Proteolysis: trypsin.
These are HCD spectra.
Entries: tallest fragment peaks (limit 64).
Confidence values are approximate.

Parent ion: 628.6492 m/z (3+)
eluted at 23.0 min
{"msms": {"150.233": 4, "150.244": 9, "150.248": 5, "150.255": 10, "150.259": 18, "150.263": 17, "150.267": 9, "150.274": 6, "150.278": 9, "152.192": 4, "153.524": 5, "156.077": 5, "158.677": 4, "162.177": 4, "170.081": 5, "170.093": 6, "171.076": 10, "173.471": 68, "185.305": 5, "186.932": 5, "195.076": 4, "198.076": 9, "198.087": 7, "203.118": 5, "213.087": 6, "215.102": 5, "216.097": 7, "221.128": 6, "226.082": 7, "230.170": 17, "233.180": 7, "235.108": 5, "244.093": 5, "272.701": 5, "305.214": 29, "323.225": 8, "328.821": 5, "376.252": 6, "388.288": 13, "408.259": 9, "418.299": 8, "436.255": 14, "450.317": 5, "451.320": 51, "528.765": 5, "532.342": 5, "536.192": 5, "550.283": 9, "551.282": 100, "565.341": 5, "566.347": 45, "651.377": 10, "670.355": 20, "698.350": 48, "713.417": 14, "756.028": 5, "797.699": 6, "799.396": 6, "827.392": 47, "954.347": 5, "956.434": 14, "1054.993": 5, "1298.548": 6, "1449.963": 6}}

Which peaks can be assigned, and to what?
[(451.320, "y1"), (566.347, "y2"), (713.417, "y3"), (436.255, "b1"), (551.282, "b2"), (698.350, "b3"), (827.392, "b4"), (956.434, "b5"), (408.259, "a1"), (670.355, "a3"), (799.396, "a4"), (198.087, "int(NT-H2O)"), (216.097, "int(NT)"), (226.082, "int(EN-H2O)"), (244.093, "int(EN)"), (305.214, "tag ion")]

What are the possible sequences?
(+304.21)-MDFEENTFDK(+304.21)
Confidence in the match: 0.99

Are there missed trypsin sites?
There are none.

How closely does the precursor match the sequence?
Theory gives m/z 628.6484; the error is then +1.3 ppm.

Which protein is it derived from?
Sterol 24-C-methyltransferase ERG6 (ERG6, P25087), residues 181 to 190.